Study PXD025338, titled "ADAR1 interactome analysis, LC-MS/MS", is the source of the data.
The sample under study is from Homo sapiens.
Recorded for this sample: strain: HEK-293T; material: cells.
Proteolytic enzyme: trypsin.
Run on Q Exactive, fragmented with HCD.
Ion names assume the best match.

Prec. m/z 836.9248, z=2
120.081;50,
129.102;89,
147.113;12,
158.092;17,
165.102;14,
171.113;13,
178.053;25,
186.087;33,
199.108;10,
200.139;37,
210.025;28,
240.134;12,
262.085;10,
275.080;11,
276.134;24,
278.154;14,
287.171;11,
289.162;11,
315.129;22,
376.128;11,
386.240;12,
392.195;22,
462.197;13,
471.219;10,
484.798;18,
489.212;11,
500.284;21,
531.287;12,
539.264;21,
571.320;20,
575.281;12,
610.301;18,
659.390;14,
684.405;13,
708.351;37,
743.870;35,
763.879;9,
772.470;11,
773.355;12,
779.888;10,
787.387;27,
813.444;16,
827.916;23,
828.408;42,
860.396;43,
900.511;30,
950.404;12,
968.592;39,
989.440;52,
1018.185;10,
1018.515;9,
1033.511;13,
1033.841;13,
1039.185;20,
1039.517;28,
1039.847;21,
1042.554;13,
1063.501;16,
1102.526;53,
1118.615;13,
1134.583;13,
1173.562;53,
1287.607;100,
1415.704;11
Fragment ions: 147.113 is y1 +K, 278.154 is y2 +M, 392.195 is y3 +N, 539.264 is y4 +F, 610.301 is y5 +A, 860.396 is y7 +SY, 989.440 is y8 +E, 1102.526 is y9 +L, 1173.562 is y10 +A, 1287.607 is y11 +N, 1415.704 is y12 +K, 708.351 is y12++, 743.870 is y13++ +A, 787.387 is y14++ +S, 386.240 is b4, 500.284 is b5 +N, 571.320 is b6 +A, 684.405 is b7 +L, 813.444 is b8 +E, 1134.583 is b11 +SYA, 763.879 is b14++ +FNM, 129.102 is y1-H2O, 240.134 is b3-H2O, 827.916 is p-H2O++, 828.408 is p-NH3++, 158.092 is int. NA-CO, 186.087 is int. NA, 200.139 is int. AK, 287.171 is int. SAK, 120.081 is immonium F
Assignment: VSAKNALESYAFNMK (99%)
PTMs: none | Calculated mass: 1671.8290 Da | Share of listed intensity explained: 63% | Bonds covered: 13 of 14 | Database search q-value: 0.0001 | Protein's organism: Homo sapiens | Precursor neutral mass: 1671.835 Da